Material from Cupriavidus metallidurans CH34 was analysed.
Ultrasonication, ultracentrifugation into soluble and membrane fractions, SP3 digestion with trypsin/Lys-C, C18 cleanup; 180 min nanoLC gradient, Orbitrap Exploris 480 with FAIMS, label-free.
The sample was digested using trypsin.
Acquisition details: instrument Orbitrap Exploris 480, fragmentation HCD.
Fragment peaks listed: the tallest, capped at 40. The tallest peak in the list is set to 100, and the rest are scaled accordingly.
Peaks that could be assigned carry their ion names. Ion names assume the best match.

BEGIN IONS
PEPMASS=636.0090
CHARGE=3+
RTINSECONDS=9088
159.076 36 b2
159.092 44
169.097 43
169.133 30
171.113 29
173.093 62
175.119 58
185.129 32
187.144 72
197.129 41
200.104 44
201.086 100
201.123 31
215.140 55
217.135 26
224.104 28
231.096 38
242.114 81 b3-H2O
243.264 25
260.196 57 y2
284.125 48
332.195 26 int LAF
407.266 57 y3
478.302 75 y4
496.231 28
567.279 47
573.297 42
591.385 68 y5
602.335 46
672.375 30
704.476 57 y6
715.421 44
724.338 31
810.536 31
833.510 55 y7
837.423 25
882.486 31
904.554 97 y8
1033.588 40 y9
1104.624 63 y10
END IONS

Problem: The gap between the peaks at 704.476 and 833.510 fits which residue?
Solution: The observed gap, 129.034, agrees with the residue mass of glutamate (E), 129.043.

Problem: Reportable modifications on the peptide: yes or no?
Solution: Nope.

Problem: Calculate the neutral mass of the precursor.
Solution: From (m/z − 1.00728) × 3 we get 1905.005 Da.

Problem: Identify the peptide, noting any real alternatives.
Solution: ASTLTEAQAEAELLAFLK (confident)